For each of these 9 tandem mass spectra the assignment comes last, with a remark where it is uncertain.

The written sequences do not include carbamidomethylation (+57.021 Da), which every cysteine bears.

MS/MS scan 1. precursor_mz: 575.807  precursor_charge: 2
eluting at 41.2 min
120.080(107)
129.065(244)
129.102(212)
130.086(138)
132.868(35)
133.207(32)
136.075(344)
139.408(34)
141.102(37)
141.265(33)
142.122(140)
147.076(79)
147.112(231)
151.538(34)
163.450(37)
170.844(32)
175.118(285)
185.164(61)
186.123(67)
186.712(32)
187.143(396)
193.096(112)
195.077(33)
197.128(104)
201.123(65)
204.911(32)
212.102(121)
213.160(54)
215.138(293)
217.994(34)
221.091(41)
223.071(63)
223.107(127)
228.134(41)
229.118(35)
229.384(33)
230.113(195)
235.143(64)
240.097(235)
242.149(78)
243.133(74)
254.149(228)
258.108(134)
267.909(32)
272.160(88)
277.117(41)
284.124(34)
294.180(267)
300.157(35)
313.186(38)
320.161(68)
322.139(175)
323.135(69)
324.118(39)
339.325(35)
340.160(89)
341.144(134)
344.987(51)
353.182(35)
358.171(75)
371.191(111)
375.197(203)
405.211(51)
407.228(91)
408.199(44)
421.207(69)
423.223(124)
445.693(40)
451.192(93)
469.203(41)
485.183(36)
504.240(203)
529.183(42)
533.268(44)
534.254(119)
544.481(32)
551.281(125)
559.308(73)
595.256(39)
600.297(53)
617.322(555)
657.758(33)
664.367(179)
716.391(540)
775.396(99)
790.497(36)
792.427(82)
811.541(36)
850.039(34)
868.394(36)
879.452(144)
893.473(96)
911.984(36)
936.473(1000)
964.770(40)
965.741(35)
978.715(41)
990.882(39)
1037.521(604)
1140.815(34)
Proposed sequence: ITGYVIEAQ[Deamidated]R
Confidence: 0.99
Other candidates: none
Fragment assignments:
- 136.075: immonium Y
- 175.118: y1
- 185.164: internal VI-CO
- 187.143: a2
- 193.096: internal GY-CO
- 197.128: b2-H2O
- 213.160: internal VI
- 215.138: b2
- 221.091: internal GY
- 243.133: internal IE
- 254.149: b3-H2O
- 272.160: b3
- 300.157: y5-H2O++
- 320.161: internal GYV
- 322.139: internal TGY
- 358.171: y3-NH3
- 375.197: y3
- 421.207: internal TGYV
- 504.240: y4
- 600.297: y5-NH3
- 617.322: y5
- 716.391: y6
- 879.452: y7
- 936.473: y8
- 1037.521: y9

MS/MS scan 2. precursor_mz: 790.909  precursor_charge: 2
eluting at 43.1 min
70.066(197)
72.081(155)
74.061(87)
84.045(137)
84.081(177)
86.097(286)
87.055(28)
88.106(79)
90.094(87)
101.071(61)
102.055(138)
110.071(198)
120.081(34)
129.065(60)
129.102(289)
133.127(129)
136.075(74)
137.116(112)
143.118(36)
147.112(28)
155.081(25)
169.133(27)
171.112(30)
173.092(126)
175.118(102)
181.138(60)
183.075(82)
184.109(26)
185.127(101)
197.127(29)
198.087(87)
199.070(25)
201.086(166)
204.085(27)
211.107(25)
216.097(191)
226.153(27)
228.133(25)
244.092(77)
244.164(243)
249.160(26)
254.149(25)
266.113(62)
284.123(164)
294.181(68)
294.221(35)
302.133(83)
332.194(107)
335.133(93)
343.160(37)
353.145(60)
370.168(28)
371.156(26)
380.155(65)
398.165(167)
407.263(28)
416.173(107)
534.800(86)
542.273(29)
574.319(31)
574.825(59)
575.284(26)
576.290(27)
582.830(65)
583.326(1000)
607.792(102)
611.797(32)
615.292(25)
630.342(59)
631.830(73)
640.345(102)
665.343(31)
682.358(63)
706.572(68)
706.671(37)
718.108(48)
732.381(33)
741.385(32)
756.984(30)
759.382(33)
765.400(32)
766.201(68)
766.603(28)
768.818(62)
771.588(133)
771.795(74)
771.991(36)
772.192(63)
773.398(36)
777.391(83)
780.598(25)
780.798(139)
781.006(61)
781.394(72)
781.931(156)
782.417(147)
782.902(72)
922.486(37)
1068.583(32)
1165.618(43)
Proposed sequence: EATNPPVIQ[Deamidated]EEKPK
Confidence: 0.99
Other candidates: none
Fragment assignments:
- 70.066: immonium P
- 72.081: immonium V
- 74.061: immonium T
- 84.045: immonium E-H2O
- 84.081: immonium K-NH3
- 86.097: immonium L/I
- 87.055: immonium N
- 102.055: a1
- 129.102: y1-H2O
- 147.112: y1
- 169.133: internal PV-CO
- 173.092: a2
- 183.075: b2-H2O
- 197.127: internal PV
- 198.087: internal TN-H2O
- 201.086: b2
- 216.097: internal TN
- 226.153: y2-H2O
- 244.164: y2
- 284.123: b3-H2O
- 294.181: internal PPV
- 302.133: b3
- 398.165: b4-H2O
- 407.263: internal PPVI
- 416.173: b4
- 534.800: y9++
- 574.319: y10-H2O++
- 583.326: y10++
- 630.342: y5
- 631.830: y11-NH3++
- 640.345: y11++
- 665.343: internal PPVIQ[Deamidated]E
- 682.358: y12-NH3++
- 759.382: y6
- 1068.583: y9

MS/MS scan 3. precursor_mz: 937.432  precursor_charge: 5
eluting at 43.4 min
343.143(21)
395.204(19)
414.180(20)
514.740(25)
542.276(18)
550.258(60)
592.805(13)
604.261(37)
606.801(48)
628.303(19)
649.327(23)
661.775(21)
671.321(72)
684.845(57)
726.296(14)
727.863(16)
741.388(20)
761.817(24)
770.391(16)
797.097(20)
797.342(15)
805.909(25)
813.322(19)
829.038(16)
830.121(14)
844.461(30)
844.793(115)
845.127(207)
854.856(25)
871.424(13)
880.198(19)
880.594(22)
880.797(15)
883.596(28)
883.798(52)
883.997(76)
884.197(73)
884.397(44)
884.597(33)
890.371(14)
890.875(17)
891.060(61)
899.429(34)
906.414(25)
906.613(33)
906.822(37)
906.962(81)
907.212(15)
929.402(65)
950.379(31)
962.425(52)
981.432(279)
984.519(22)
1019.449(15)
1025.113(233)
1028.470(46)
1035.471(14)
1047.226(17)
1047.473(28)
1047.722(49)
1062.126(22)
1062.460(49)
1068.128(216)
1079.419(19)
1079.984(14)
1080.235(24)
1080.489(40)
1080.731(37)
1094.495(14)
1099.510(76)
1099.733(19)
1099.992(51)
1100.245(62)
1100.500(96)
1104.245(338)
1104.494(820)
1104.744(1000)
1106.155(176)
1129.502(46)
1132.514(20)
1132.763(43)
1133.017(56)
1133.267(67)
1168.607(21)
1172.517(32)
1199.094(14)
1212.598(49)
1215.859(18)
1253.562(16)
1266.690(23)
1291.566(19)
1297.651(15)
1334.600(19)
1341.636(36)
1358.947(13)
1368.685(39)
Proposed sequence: GVIPMNAKDLEEALEMGVDWSLREGYAWAEDKEHCEEYGR
Confidence: 0.99
Other candidates: none
Fragment assignments:
- 343.143: internal PMN
- 395.204: y3
- 414.180: internal PMNA
- 542.276: internal PMNAK
- 604.261: y9++
- 649.327: b12++
- 661.775: y10++
- 684.845: b13++
- 726.296: y11++
- 741.388: b14++
- 761.817: y12++
- 805.909: b15++
- 813.322: y6
- 829.038: y20+++
- 854.856: y13++
- 871.424: b16++
- 883.596: y37^5
- 883.798: y37^5 13C
- 883.997: y37^5 13C2
- 884.197: y37^5 13C3
- 890.371: y14++
- 890.875: y14++ 13C
- 891.060: y21+++
- 929.402: y22+++
- 950.379: y7
- 962.425: y23+++
- 981.432: y24+++
- 1025.113: y25+++
- 1068.128: y26+++
- 1079.419: y8
- 1129.502: y28+++
- 1168.607: b11
- 1172.517: y29+++
- 1291.566: y32+++
- 1297.651: b12
- 1368.685: b13

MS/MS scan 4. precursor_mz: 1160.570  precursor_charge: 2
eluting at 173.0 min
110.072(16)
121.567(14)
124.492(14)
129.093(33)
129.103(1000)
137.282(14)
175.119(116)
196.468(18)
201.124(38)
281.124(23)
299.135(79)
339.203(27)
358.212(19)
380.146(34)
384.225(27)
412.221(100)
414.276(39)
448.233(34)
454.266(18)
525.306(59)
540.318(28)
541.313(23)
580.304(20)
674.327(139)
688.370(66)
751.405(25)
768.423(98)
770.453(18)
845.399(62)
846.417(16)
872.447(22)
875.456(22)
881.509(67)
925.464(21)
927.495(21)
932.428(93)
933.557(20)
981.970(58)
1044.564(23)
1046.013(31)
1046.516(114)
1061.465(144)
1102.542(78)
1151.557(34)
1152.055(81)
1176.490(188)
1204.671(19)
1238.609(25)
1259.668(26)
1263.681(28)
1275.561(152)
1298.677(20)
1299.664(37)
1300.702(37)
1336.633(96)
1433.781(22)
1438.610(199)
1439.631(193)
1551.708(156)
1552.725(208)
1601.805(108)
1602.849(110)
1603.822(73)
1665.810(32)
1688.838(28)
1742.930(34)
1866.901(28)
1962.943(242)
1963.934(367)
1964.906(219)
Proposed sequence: DLKPSNILYVDESGNPECLR at M+1
Confidence: 0.90
Other candidates: none
Fragment assignments:
- 175.119: y1
- 201.124: a2
- 281.124: internal PSN-H2O
- 299.135: internal PSN
- 339.203: b3-H2O
- 412.221: internal PSNI
- 448.233: y3
- 454.266: b4
- 525.306: internal PSNIL
- 674.327: y5
- 688.370: internal PSNILY
- 751.405: b7-NH3
- 768.423: b7
- 845.399: y7
- 881.509: b8
- 932.428: y8
- 981.970: y17++
- 1044.564: b9
- 1046.013: y18++
- 1046.516: y18++ 13C
- 1061.465: y9
- 1102.542: y19++
- 1151.557: p-NH3++
- 1152.055: p-NH3++ 13C
- 1176.490: y10
- 1275.561: y11
- 1438.610: y12
- 1551.708: y13
- 1962.943: y17
- 1963.934: y17 13C

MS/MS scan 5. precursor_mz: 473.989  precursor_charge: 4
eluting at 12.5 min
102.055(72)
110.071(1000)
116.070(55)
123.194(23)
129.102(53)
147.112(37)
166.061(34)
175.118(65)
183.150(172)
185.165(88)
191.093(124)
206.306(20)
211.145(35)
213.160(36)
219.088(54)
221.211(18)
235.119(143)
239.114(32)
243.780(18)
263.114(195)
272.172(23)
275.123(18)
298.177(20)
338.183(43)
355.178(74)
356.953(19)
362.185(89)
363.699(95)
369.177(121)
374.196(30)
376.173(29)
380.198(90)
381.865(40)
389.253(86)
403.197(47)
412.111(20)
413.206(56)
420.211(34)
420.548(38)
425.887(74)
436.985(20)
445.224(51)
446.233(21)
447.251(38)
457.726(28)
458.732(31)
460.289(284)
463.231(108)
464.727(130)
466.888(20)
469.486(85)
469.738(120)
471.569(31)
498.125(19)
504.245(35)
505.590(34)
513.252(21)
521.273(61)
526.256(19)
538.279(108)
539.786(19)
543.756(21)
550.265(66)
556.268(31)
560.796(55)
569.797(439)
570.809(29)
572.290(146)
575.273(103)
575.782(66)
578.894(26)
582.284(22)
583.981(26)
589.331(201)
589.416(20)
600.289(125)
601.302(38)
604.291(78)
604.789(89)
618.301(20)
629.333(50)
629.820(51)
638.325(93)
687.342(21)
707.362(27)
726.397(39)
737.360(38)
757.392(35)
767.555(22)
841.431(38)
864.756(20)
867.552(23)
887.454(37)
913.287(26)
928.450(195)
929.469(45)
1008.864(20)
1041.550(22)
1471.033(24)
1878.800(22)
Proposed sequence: [Acetyl]-THVTHHPISDHEATLR
Confidence: 0.50
Other candidates: [Acetyl]-THVTHHPLSDHEATLR (prob. 0.50)
Fragment assignments (best match):
- 102.055: immonium E
- 110.071: immonium H
- 116.070: a1
- 175.118: y1
- 183.150: internal PI-CO
- 211.145: internal PI
- 235.119: internal HP
- 239.114: internal TH
- 263.114: b2-H2O
- 275.123: internal HH
- 298.177: internal PIS
- 338.183: internal HVT
- 355.178: y6-NH3++
- 362.185: b3-H2O
- 363.699: y6++
- 369.177: b6-H2O++
- 376.173: internal THH
- 380.198: b3
- 389.253: y3
- 413.206: internal PISD
- 425.887: y11+++
- 460.289: y4
- 463.231: b4-H2O
- 464.727: y8++
- 469.486: p-H2O++++
- 469.738: p-NH3++++
- 471.569: y12+++
- 521.273: y9++
- 538.279: y14+++
- 550.265: internal PISDH
- 560.796: y10-H2O++
- 569.797: y10++
- 575.273: b10-H2O++
- 589.331: y5
- 600.289: b5-H2O
- 618.301: b5
- 629.333: y11-H2O++
- 629.820: y11-NH3++
- 638.325: y11++
- 726.397: y6
- 737.360: b6-H2O
- 757.392: y13++
- 841.431: y7
- 928.450: y8
- 1041.550: y9

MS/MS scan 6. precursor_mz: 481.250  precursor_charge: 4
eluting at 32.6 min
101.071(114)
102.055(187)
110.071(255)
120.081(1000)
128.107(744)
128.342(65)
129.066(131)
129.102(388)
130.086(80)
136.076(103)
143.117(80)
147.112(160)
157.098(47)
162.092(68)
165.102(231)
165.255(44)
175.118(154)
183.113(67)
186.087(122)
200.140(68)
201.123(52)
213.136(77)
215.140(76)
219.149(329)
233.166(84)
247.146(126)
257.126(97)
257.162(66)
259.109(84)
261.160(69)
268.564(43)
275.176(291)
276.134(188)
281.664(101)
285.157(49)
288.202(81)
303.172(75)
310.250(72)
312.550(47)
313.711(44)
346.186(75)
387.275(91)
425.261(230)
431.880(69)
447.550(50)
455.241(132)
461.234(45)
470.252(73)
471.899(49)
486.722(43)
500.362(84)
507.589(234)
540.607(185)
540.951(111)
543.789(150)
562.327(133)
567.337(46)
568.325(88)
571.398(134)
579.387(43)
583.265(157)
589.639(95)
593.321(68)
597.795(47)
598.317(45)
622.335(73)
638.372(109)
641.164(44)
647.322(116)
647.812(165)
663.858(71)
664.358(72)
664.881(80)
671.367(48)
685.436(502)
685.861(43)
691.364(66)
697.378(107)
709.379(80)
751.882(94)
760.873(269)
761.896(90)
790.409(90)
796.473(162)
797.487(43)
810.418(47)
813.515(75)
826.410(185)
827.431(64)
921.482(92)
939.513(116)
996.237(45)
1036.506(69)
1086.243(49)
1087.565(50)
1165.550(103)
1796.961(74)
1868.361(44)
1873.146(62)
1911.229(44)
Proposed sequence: [Acetyl]-LFVGGIKEDTEEHHLR
Confidence: 0.50
Other candidates: [Acetyl]-IFVGGIKEDTEEHHLR (prob. 0.50)
Fragment assignments (best match):
- 102.055: immonium E
- 110.071: immonium H
- 120.081: immonium F
- 128.107: a1
- 175.118: y1
- 213.136: y3++
- 275.176: a2
- 281.664: y4++
- 285.157: b2-H2O
- 288.202: y2
- 303.172: b2
- 346.186: y5++
- 425.261: y3
- 431.880: y10+++
- 461.234: y7++
- 507.589: y13+++
- 540.607: y14+++
- 562.327: y4
- 583.265: y9++
- 589.639: y15+++
- 647.322: y10++
- 691.364: y5
- 751.882: y13-H2O++
- 760.873: y13++
- 810.418: y14++

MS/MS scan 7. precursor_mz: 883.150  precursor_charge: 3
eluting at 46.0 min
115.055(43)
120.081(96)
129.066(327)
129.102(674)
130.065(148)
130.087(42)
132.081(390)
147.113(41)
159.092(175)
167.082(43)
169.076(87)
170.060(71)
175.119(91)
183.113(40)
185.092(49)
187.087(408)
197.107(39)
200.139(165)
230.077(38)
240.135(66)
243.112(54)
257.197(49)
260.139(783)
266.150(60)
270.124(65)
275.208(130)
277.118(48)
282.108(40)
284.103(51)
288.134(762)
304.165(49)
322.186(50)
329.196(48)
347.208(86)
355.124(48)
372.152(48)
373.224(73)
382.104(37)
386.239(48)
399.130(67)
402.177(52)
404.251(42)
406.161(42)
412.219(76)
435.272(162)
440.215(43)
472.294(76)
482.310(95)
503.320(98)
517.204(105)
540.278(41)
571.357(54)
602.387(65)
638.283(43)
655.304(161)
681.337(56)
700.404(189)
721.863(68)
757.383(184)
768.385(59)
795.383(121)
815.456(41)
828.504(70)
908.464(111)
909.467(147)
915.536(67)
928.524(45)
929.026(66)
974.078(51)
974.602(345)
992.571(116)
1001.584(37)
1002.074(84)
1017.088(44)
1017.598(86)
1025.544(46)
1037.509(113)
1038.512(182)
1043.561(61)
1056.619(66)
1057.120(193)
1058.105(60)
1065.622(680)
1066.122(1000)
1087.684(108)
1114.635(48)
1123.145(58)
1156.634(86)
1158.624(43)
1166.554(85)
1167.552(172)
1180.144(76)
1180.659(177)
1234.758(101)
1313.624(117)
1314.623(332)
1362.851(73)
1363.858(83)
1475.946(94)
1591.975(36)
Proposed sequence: TWNDPSVQQDIKFLPFKVVEKK at M+1
Confidence: 0.90
Other candidates: none
Fragment assignments:
- 120.081: immonium F
- 129.102: y1-H2O
- 130.087: y1-NH3
- 147.113: y1
- 159.092: immonium W
- 257.197: y2-H2O
- 260.139: a2
- 270.124: b2-H2O
- 275.208: y2
- 288.134: b2
- 372.152: internal QQD
- 373.224: internal PFK
- 386.239: y3-H2O
- 402.177: b3
- 404.251: y3
- 412.219: internal PSVQ
- 472.294: internal PFKV
- 503.320: y4
- 517.204: b4
- 540.278: internal PSVQQ
- 571.357: internal PFKVV
- 602.387: y5
- 655.304: internal PSVQQD
- 700.404: internal PFKVVE
- 915.536: y15-NH3++
- 974.602: y8
- 1017.088: y17++
- 1017.598: y17++ 13C
- 1056.619: y18-H2O++
- 1057.120: y18-NH3++
- 1065.622: y18++
- 1066.122: y18++ 13C
- 1087.684: y9
- 1123.145: y19++
- 1180.144: y20++
- 1234.758: y10
- 1362.851: y11
- 1363.858: y11 13C
- 1475.946: y12

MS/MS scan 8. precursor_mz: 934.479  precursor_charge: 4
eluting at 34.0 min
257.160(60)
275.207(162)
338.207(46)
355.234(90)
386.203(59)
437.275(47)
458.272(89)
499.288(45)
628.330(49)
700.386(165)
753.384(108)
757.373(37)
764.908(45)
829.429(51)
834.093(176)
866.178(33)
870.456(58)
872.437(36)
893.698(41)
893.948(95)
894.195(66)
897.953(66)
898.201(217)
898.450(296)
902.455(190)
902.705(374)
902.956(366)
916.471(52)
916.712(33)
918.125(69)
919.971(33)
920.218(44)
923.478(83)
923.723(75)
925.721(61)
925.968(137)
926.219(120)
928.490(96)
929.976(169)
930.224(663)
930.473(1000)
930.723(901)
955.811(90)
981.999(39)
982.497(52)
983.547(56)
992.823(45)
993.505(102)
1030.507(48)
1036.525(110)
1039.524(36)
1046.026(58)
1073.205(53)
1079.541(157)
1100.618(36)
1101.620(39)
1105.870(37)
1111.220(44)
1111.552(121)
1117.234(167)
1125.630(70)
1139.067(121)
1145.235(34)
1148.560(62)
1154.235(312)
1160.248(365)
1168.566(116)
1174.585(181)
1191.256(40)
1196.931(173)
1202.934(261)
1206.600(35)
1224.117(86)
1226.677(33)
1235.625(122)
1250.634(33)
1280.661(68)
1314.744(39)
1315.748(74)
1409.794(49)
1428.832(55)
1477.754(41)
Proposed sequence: KQELEEILHDLESRVEEEEERNQILQNEKK
Confidence: 0.99
Other candidates: none
Fragment assignments:
- 257.160: b2
- 275.207: y2
- 355.234: internal QIL
- 386.203: b3
- 499.288: b4
- 628.330: b5
- 700.386: y11++
- 753.384: y18+++
- 757.373: b6
- 764.908: y12++
- 829.429: y13++
- 834.093: y20+++
- 870.456: b7
- 872.437: y21+++
- 893.948: y14++
- 902.455: y29++++
- 902.705: y29++++ 13C
- 902.956: y29++++ 13C2
- 918.125: y22+++
- 929.976: p-H2O++++
- 930.224: p-NH3++++
- 930.473: p-NH3++++ 13C
- 930.723: p-NH3++++ 13C2
- 955.811: y23+++
- 983.547: b8
- 992.823: b24+++
- 993.505: y24+++
- 1036.525: y25+++
- 1039.524: b17++
- 1073.205: b26+++
- 1079.541: y26+++
- 1111.220: b27+++
- 1111.552: b27+++ 13C
- 1117.234: y27+++
- 1154.235: b28+++
- 1160.248: y28+++
- 1168.566: b19++
- 1196.931: b29+++
- 1202.934: y29+++
- 1235.625: b10
- 1250.634: y20++
- 1477.754: b12

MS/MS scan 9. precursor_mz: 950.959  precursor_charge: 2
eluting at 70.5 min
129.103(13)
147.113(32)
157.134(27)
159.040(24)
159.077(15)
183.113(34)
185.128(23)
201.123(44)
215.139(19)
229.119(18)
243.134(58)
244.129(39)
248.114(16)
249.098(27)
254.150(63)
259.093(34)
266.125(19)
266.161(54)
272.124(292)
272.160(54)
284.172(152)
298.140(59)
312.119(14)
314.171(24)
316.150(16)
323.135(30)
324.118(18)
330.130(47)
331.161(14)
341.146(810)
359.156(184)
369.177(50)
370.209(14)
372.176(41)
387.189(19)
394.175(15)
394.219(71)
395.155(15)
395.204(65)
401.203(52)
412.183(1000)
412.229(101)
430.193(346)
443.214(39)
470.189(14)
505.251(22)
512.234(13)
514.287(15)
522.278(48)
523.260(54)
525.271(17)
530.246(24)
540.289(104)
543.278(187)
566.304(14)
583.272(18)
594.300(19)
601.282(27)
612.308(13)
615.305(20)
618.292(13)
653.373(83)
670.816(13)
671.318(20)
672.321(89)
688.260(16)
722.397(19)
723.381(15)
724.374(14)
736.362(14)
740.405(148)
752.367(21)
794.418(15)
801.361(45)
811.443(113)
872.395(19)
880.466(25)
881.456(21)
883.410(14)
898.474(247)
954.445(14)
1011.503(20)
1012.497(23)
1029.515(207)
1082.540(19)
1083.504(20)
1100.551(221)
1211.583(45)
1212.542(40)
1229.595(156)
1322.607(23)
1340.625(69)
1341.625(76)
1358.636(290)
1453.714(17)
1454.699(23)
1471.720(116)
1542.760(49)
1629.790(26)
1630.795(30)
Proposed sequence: [Carbamyl]-DISAIEEAMSASLQQHK
Confidence: 0.99
Other candidates: none
Fragment assignments:
- 129.103: y1-H2O
- 147.113: y1
- 157.134: internal AI-CO
- 159.040: b1
- 159.077: internal SA
- 183.113: internal IS-H2O
- 185.128: internal AI
- 201.123: internal IS
- 215.139: internal IE-CO
- 243.134: internal IE
- 244.129: a2
- 254.150: internal ISA-H2O
- 259.093: internal EE
- 266.125: internal QH
- 266.161: y2-H2O
- 272.124: b2
- 272.160: internal ISA
- 284.172: y2
- 312.119: internal EEA-H2O
- 314.171: internal AIE
- 330.130: internal EEA
- 331.161: a3
- 341.146: b3-H2O
- 359.156: b3
- 370.209: internal LQQ
- 372.176: internal IEE
- 394.219: y3-H2O
- 395.204: y3-NH3
- 401.203: internal SAIE
- 412.183: b4-H2O
- 412.229: y3
- 430.193: b4
- 443.214: internal AIEE
- 522.278: y4-H2O
- 523.260: y4-NH3
- 525.271: b5-H2O
- 540.289: y4
- 543.278: b5
- 615.305: y11++
- 653.373: y5
- 670.816: y12-H2O++
- 671.318: y12-H2O++ 13C
- 672.321: b6
- 722.397: y6-H2O
- 723.381: y6-NH3
- 736.362: y13++
- 740.405: y6
- 794.418: y7-NH3
- 801.361: b7
- 811.443: y7
- 872.395: b8
- 880.466: y8-H2O
- 881.456: y8-NH3
- 898.474: y8
- 1011.503: y9-H2O
- 1012.497: y9-NH3
- 1029.515: y9
- 1082.540: y10-H2O
- 1100.551: y10
- 1211.583: y11-H2O
- 1229.595: y11
- 1340.625: y12-H2O
- 1341.625: y12-H2O 13C
- 1358.636: y12
- 1453.714: y13-H2O
- 1454.699: y13-NH3
- 1471.720: y13
- 1542.760: y14
- 1629.790: y15
- 1630.795: y15 13C

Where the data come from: Material from Homo sapiens was analysed. The protease used was trypsin. MS2 fragmentation method: HCD.